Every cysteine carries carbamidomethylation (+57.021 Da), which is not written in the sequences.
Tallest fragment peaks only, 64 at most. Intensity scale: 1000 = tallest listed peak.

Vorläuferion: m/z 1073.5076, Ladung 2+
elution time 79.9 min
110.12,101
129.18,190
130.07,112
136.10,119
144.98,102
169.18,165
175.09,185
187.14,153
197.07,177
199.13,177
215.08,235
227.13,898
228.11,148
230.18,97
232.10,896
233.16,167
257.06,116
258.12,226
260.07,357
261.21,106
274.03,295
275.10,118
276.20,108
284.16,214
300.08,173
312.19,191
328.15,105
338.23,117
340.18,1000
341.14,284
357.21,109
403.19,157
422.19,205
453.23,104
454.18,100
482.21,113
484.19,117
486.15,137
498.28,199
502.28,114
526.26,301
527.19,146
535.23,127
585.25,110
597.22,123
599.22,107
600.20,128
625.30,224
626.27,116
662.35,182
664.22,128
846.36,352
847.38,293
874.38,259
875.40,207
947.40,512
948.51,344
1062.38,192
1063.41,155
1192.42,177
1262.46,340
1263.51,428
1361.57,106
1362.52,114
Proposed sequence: CVPEIWVAEDTPSPYNLR
Assignment confidence: probable, 90%
Elemental formula: C96H144N24O30S | Error: -9.1 ppm | Share of listed intensity explained: 30% | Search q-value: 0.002
What each peak is:
175.09 → y1
662.35 → y5
846.36 → y7
947.40 → y8
1062.38 → y9
1262.46 → y11
1361.57 → y12
260.07 → b2
357.21 → b3
486.15 → b4
599.22 → b5
232.10 → a2
136.10 → Imm-Y
948.51 → y8 isotope
1063.41 → y9 isotope
1362.52 → y12 isotope

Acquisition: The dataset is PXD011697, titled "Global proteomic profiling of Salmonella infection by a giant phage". Derived from Salmonella phage SPN3US. Recorded for this sample: material: cells; medium: M9CA medium with glucose. The sample was digested using trypsin. The peptides were measured on Orbitrap Fusion Lumos. Fragment tolerance: 0.5 m/z.